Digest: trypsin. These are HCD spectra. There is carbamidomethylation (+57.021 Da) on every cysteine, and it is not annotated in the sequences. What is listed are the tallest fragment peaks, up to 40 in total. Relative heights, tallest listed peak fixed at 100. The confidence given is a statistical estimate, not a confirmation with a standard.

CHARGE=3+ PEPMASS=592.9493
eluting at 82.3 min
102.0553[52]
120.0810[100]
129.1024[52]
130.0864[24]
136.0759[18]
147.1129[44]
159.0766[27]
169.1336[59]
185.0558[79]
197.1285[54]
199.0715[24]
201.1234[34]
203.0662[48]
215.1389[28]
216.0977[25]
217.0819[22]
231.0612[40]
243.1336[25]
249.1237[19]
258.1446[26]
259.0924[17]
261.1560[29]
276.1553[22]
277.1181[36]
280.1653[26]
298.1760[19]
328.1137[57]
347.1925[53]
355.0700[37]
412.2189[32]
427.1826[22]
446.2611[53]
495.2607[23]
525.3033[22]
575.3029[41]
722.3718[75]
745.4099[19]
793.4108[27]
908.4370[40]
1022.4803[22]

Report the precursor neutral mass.
The neutral mass is 1775.826 Da, from (m/z − 1.00728) × 3.

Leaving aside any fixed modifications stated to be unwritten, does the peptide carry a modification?
Yes; deamidation on N9.

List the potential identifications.
DDPVTNLNN[Deamidated]AFEVAEK 0.95; DDPVTNLN[Deamidated]NAFEVAEK 0.05
The doubt is over which residue is modified.

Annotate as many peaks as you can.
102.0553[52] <imm E>
120.0810[100] <imm F>
129.1024[52] <y1-18>
130.0864[24] <y1-17>
136.0759[18] <none>
147.1129[44] <y1>
159.0766[27] <none>
169.1336[59] <int. PV-28>
185.0558[79] <none>
197.1285[54] <int. PV>
199.0715[24] <none>
201.1234[34] <int. VT>
203.0662[48] <a2>
215.1389[28] <none>
216.0977[25] <int. TN>
217.0819[22] <none>
231.0612[40] <b2>
243.1336[25] <none>
249.1237[19] <int. FE-28>
258.1446[26] <y2-18>
259.0924[17] <none>
261.1560[29] <none>
276.1553[22] <y2>
277.1181[36] <int. FE>
280.1653[26] <int. PVT-18>
298.1760[19] <int. PVT>
328.1137[57] <b3>
347.1925[53] <y3>
355.0700[37] <none>
412.2189[32] <int. PVTN>
427.1826[22] <b4>
446.2611[53] <y4>
495.2607[23] <none>
525.3033[22] <int. PVTNL>
575.3029[41] <y5>
722.3718[75] <y6>
745.4099[19] <none>
793.4108[27] <y7>
908.4370[40] <y8>
1022.4803[22] <y9>

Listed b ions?
b2, b3 and b4.